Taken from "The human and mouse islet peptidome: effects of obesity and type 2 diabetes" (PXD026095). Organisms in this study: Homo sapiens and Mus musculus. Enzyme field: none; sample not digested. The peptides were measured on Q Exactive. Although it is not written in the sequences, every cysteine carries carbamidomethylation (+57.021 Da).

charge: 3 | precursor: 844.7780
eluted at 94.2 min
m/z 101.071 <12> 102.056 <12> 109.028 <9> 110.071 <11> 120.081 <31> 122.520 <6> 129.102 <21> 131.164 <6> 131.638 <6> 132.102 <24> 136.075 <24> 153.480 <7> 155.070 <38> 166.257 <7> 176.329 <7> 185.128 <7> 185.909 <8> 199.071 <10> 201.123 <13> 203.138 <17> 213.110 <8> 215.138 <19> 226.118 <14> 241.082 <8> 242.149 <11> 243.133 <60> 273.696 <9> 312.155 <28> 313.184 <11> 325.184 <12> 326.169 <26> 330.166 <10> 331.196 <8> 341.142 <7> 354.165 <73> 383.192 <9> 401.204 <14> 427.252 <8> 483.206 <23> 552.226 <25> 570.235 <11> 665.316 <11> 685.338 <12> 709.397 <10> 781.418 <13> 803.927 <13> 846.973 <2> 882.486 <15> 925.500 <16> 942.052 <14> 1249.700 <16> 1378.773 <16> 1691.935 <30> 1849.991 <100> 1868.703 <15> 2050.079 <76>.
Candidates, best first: {"(pyro)-QELESLSAIEAELEKVAHQLQAL": "99%"}
PTMs: cyclisation to pyroglutamate on the N-terminus
Elemental formula: C111H182N28O39
Calculated monoisotopic mass: 2531.3119 Da
Error: +0.1 ppm
Bonds covered: 11 of 22
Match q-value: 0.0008
Precursor neutral mass: 2531.312 Da
Residues the ladder does not order: Q1-E2, S7-A8, I9-A11, E12-A17, H18-L20
Assignments: imm. Q (101.071), imm. E (102.056), imm. H (110.071), y1 (132.102), y2-H2O (185.128), SL internal (201.123), y2 (203.138), EL-CO internal (215.138), b2 (241.082), QL internal (242.149), EL internal (243.133), LES-H2O internal (312.155), y3-H2O (313.184), a3 (326.169), LES internal (330.166), y3 (331.196), b3 (354.165), SAIE internal (401.204), y4-NH3 (427.252), b4 (483.206), b5-H2O (552.226), b5 (570.235), b6-H2O (665.316), y6 (709.397), y14-NH3(2+) (781.418), y17(2+) (925.500), y12 (1378.773), y15 (1691.935), y17 (1849.991), y19 (2050.079)